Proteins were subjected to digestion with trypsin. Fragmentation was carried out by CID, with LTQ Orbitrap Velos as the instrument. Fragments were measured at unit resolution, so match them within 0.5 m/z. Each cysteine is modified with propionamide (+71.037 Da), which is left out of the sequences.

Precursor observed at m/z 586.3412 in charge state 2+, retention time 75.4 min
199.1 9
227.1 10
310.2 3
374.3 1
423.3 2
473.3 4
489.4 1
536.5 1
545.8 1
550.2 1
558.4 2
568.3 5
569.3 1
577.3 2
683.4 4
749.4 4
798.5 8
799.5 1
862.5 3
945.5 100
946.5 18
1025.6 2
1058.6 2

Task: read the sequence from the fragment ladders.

Precursor (2+) at m/z 586.3412: neutral mass 1170.668 Da.

Reading the y ions from the C-terminus, with water plus a proton (19.018) as the start:
y2 310.2: +291.2 = a gap (could be K/Q + Y, in either order)
y3 423.3: +113.1 = L/I
y5 683.4: +260.1 = a gap (could be E + M, or F + L/I, or L/I + M(+15.99), or P + Y, in either order)
y6 798.5: +115.1 = D
y7 945.5: +147.0 = F
The gap from the last y ion to the whole peptide (MH+) is 226.2, which corresponds to a gap (could be E + P, or L/I + L/I, in either order)

b series, reading in from the N-terminus, initial value a proton (1.007):
b2 227.1: +226.1 = a gap (could be E + P, or L/I + L/I, in either order)
b3 374.3: +147.2 = F
b(n) 749.4: +375.1 = a stretch that the mass alone does not identify
b(n) 862.5: +113.1 = L/I
b(n) 1025.6: +163.1 = Y
What remains between the final b ion and the whole peptide (MH+, less water)? 128.1 = K/Q

Sequence with mass gaps: [gap 226.1]FD[gap 260.1]LY(K/Q). L stands for leucine or isoleucine, which have the same mass.

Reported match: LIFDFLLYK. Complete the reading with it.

- LI: calculated 226.168, observed 226.1
- FL: calculated 260.152, observed 260.1
The whole peptide comes to 1170.669 Da, against 1170.668 measured.

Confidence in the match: near certain, 99%
Assigned peaks: 945.5 y7+; 946.5 y7+ M+1; 227.1 b2+; 199.1 a2+; 798.5 y6+; 473.3 y7++; 749.4 b6+; 683.4 y5+; 310.2 y2+; 862.5 b7+; 423.3 y3+; 577.3 parent-H2O++; 1025.6 b8+; 374.3 b3+; 799.5 y6+ M+1